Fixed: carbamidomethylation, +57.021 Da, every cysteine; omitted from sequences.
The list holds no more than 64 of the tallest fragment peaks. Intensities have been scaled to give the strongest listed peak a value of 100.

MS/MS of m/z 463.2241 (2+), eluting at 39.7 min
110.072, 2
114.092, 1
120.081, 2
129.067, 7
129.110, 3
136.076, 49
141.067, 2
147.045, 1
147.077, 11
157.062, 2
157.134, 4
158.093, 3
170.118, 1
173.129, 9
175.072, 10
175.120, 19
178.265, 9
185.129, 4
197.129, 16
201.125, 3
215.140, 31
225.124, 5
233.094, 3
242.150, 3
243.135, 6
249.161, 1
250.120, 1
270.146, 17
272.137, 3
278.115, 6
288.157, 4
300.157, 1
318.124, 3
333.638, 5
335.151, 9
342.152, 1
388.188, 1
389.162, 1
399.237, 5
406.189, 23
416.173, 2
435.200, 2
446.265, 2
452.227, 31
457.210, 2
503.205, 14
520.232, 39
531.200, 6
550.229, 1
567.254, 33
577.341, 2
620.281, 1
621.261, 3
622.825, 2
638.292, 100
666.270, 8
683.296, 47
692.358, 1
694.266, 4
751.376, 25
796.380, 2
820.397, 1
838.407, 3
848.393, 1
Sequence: SSIADYNR (almost certain)
Molecular formula: C38H60N12O15; Monoisotopic mass: 924.4301 Da; Explained intensity: 56%; Bonds covered: 6 of 7; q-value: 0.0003; Protein match: Tryptophan 2-monooxygenase (RHE_PE00403, Q2K143); Organism: Rhizobium etli; Observed mass: 924.434 Da
Annotated peaks: 638.29 [y5], 136.08 [Imm-Y], 567.25 [y4], 452.23 [y3], 751.38 [y6], 175.12 [y1], 270.15 [b3-H2O], 147.08 [a2], 175.07 [b2], 173.13 [internal SI-CO], 278.12 [internal YN], 157.13 [internal IA-CO], 288.16 [b3], 185.13 [internal IA], 272.14 [y2-NH3], 838.41 [y7], 201.13 [internal SI], 621.26 [y5-NH3], 158.09 [y1-NH3], 435.20 [y3-NH3], 157.06 [b2-H2O], 250.12 [internal YN-CO], 300.16 [internal IAD], 550.23 [y4-NH3], 620.28 [y5-H2O], 820.40 [y7-H2O]
Probably mixed in: ELYNACR [z=2] - 243.14 [b2], 335.15 [y2], 406.19 [y3], 520.23 [y4], 683.30 [y5], 796.38 [y6]

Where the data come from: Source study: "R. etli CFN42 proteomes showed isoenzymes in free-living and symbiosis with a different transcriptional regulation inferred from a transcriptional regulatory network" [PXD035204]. The sample analysed here came from Rhizobium etli CFN 42. Recorded for this sample: strain: CFN42; material: bacteroids from root nodules; setting: symbiosis with Phaseolus vulgaris; time: 18 days post-inoculation. Digestion enzyme: trypsin. MS2 spectra: HCD, acquired on LTQ.